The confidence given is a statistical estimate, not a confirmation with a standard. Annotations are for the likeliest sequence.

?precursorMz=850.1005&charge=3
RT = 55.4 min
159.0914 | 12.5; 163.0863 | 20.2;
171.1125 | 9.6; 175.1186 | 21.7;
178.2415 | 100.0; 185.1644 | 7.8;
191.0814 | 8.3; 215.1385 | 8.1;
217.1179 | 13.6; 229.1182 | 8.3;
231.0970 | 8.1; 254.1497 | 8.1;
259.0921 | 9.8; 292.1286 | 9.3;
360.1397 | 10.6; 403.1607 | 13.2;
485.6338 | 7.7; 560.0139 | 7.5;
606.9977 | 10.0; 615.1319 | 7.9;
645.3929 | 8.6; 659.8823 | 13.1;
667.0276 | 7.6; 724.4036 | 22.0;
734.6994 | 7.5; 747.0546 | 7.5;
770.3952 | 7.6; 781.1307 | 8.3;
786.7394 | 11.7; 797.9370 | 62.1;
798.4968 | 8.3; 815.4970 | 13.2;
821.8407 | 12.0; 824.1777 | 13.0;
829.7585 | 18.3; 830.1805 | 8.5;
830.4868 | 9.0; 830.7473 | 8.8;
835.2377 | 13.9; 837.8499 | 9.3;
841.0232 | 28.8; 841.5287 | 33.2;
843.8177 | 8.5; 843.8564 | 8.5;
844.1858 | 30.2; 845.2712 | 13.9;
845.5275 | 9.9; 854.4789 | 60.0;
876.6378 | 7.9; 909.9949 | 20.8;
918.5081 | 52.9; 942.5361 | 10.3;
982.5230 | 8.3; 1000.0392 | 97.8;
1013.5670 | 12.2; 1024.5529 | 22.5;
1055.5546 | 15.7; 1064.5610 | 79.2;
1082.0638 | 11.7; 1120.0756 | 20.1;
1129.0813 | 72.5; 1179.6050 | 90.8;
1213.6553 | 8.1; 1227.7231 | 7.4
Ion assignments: 163.0863 -> a(1), 171.1125 -> int LG, 175.1186 -> y(1), 191.0814 -> b(1), 231.0970 -> int TE, 259.0921 -> int EE, 292.1286 -> b(2), 360.1397 -> int TEE, 403.1607 -> b(3)-H2O, 659.8823 -> y(12)++, 724.4036 -> y(13)++, 786.7394 -> y(20)+++, 797.9370 -> y(14)++, 854.4789 -> y(15)++, 909.9949 -> y(16)-NH3++, 918.5081 -> y(16)++, 1000.0392 -> y(17)++, 1055.5546 -> y(18)-H2O++, 1064.5610 -> y(18)++, 1120.0756 -> y(19)-H2O++, 1129.0813 -> y(19)++, 1179.6050 -> y(20)++
Assignment: (+43.01)-FTEEYQLFEELGKGAFSVVRR
Reliability: 75%
Runners-up: none

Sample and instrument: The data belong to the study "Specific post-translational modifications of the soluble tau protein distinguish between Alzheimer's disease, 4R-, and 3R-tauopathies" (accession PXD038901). In terms of species, the sample is from Homo sapiens. Experimental condition: material: post mortem brain cortex. The digestion used trypsin. Tandem mass spectra were obtained on Orbitrap Fusion Lumos by means of HCD fragmentation.